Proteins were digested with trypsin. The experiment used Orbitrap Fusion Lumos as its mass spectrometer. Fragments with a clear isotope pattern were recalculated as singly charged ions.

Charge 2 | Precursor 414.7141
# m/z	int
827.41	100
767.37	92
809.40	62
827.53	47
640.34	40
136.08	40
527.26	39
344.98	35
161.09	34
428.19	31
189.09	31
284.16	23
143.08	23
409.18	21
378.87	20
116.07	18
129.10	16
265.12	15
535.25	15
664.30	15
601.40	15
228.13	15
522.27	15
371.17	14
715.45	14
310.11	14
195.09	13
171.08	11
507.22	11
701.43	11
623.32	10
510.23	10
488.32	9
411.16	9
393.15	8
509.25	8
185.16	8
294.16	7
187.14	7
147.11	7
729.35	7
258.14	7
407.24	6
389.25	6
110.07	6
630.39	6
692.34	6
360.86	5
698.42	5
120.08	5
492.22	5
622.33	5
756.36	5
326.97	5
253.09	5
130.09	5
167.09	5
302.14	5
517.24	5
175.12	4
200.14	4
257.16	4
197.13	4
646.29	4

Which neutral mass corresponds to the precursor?
The m/z less the proton mass (1.00728), all multiplied by 2, is 827.414 Da.

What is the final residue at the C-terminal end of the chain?
Lysine, written K.

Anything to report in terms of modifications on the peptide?
No modification to report.

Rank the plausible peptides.
STLHDQK
Reliability: high, 85%

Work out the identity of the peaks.
640.34 is y5; 527.26 is y4; 161.09 is a2; 189.09 is b2; 284.16 is b3-H2O; 129.10 is y1-H2O; 664.30 is b6-H2O; 171.08 is b2-H2O; 623.32 is y5-NH3; 510.23 is y4-NH3; 509.25 is y4-H2O; 147.11 is y1; 258.14 is y2-NH3; 110.07 is imm(H); 622.33 is y5-H2O; 130.09 is y1-NH3; 257.16 is y2-H2O